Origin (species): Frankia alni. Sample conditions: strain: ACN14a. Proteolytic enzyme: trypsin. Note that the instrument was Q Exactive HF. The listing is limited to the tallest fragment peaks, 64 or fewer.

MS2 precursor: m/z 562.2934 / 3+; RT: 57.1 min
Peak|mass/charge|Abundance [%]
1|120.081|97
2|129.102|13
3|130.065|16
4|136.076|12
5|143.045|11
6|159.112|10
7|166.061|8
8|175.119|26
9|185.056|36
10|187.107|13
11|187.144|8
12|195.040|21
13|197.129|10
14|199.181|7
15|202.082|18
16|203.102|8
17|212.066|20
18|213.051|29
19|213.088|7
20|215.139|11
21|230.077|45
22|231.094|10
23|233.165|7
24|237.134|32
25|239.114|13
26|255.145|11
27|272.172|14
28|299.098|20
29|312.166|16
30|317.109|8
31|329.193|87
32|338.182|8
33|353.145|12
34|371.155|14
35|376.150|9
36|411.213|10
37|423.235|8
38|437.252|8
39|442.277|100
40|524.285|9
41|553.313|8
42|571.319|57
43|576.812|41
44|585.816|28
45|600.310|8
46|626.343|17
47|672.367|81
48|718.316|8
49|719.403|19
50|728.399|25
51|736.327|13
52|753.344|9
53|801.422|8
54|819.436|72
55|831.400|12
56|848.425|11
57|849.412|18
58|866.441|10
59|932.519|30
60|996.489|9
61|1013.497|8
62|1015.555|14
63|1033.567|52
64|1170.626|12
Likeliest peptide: DNSVVHTLFTEIGPR (secure, 99%)
Theoretical neutral mass: 1683.8580 Da; Precursor mass error: +0.2 ppm; Protein match: Large ribosomal subunit protein bL17 (rplQ, Q0RRP2); Taxon: Frankia alni; Measured neutral mass: 1683.858 Da; Order taken from the database: D1-N2
Peak identities: 442.277 y(4); 120.081 imm F; 329.193 y(3); 672.367 y(6); 819.436 y(7); 571.319 y(5); 1033.567 y(9); 230.077 b(2); 576.812 y(10)-H2O++; 237.134 internal-VH; 932.519 y(8); 213.051 b(2)-NH3; 585.816 y(10)++; 175.119 y(1); 728.399 y(13)++; 299.098 b(3)-H2O; 212.066 b(2)-H2O; 202.082 a(2); 849.412 b(8)-NH3; 626.343 y(11)-H2O++; 312.166 y(3)-NH3; 272.172 y(2); 1015.555 y(9)-H2O; 736.327 b(7)-NH3; 239.114 internal-HT; 187.107 internal-SV; 1170.626 y(10); 215.139 internal-TL; 848.425 b(8)-H2O; 255.145 y(2)-NH3; 197.129 internal-TL-H2O; 159.112 internal-SV-CO; 866.441 b(8); 553.313 y(5)-H2O; 437.252 internal-VVHT; 338.182 internal-VHT; 187.144 internal-TL-CO; 801.422 y(7)-H2O; 317.109 b(3); 423.235 internal-SVVH; 1013.497 b(9)